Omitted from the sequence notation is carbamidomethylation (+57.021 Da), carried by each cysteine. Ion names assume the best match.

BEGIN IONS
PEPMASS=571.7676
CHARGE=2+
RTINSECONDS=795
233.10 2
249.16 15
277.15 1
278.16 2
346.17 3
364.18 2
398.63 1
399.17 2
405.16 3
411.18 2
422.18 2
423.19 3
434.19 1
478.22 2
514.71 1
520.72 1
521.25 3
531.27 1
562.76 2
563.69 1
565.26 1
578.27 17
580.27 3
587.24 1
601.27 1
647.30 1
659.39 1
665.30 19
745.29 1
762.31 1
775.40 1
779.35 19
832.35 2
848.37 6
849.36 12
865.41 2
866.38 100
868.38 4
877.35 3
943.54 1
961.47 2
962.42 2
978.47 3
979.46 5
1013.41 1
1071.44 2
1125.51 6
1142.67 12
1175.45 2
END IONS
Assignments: 422.18 -> y3, 521.25 -> y4, 578.27 -> y5, 665.30 -> y6, 779.35 -> y7, 866.38 -> y8, 979.46 -> y9, 277.15 -> b2, 364.18 -> b3, 478.22 -> b4, 565.26 -> b5, 405.16 -> y3-NH3, 647.30 -> y6-H2O, 762.31 -> y7-NH3, 848.37 -> y8-H2O, 849.36 -> y8-NH3, 961.47 -> y9-H2O, 962.42 -> y9-NH3, 249.16 -> a2, 562.76 -> precursor-H2O²⁺
Assignment: YISNSGVCSR
Confidence: 0.99
PTMs: only the fixed ones; Molecular formula: C46H75N15O17S; Calculated monoisotopic mass: 1141.5186 Da; Explained intensity: 76%; Bond coverage: 7 of 9; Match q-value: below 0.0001; Residues whose order the peaks leave open: C8-R10

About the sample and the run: Source organism: Flavobacterium johnsoniae. Proteins were digested with trypsin. Acquisition was done on timsTOF Pro.